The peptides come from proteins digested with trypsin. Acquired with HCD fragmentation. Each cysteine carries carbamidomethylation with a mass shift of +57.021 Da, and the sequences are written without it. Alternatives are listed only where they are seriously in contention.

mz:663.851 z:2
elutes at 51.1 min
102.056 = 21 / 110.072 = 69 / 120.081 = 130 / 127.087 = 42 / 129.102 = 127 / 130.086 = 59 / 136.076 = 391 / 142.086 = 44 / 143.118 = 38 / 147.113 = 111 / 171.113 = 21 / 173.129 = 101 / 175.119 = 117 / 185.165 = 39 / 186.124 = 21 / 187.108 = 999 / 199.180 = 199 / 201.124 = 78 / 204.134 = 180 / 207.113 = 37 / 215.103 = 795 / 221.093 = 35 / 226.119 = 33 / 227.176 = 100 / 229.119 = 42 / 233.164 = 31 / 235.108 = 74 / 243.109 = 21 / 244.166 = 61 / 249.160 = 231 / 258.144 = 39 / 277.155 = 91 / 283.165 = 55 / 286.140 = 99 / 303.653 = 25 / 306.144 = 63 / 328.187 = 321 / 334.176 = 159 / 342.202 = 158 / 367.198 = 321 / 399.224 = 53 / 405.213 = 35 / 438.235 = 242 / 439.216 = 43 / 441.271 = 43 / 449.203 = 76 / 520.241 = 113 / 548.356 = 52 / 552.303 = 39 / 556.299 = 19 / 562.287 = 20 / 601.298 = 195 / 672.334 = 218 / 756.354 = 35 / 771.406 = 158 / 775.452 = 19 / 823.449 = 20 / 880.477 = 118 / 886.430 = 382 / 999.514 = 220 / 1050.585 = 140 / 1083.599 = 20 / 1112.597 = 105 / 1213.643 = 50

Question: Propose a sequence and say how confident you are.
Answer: DVLLDVAYAYGK 99%

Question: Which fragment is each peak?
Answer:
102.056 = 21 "?" / 110.072 = 69 "?" / 120.081 = 130 "?" / 127.087 = 42 "?" / 129.102 = 127 "y1-H2O" / 130.086 = 59 "y1-NH3" / 136.076 = 391 "Imm-Y" / 142.086 = 44 "?" / 143.118 = 38 "int(VA-CO)" / 147.113 = 111 "y1" / 171.113 = 21 "int(VA)" / 173.129 = 101 "?" / 175.119 = 117 "?" / 185.165 = 39 "?" / 186.124 = 21 "y2-H2O" / 187.108 = 999 "a2" / 199.180 = 199 "int(LL-CO)" / 201.124 = 78 "int(LD-CO)" / 204.134 = 180 "y2" / 207.113 = 37 "int(AY-CO)" / 215.103 = 795 "b2" / 221.093 = 35 "int(YG)" / 226.119 = 33 "?" / 227.176 = 100 "int(LL)" / 229.119 = 42 "int(LD)" / 233.164 = 31 "?" / 235.108 = 74 "int(AY)" / 243.109 = 21 "?" / 244.166 = 61 "?" / 249.160 = 231 "?" / 258.144 = 39 "?" / 277.155 = 91 "?" / 283.165 = 55 "?" / 286.140 = 99 "int(DVA)" / 303.653 = 25 "?" / 306.144 = 63 "int(AYA)" / 328.187 = 321 "b3" / 334.176 = 159 "int(VAY)" / 342.202 = 158 "int(LLD)" / 367.198 = 321 "y3" / 399.224 = 53 "int(LDVA)" / 405.213 = 35 "int(VAYA)" / 438.235 = 242 "y4" / 439.216 = 43 "?" / 441.271 = 43 "b4" / 449.203 = 76 "int(DVAY)" / 520.241 = 113 "?" / 548.356 = 52 "?" / 552.303 = 39 "?" / 556.299 = 19 "b5" / 562.287 = 20 "?" / 601.298 = 195 "y5" / 672.334 = 218 "y6" / 756.354 = 35 "?" / 771.406 = 158 "y7" / 775.452 = 19 "?" / 823.449 = 20 "?" / 880.477 = 118 "?" / 886.430 = 382 "y8" / 999.514 = 220 "y9" / 1050.585 = 140 "?" / 1083.599 = 20 "?" / 1112.597 = 105 "y10" / 1213.643 = 50 "?"

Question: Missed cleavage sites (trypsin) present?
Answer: There are none.

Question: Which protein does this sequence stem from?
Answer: FAST kinase domain-containing protein 4 (TBRG4, Q969Z0, Homo sapiens), residues 293 to 304.

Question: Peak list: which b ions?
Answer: b2, b3, b4 and b5.

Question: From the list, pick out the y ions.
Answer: y1, y2, y3, y4, y5, y6, y7, y8, y9 and y10.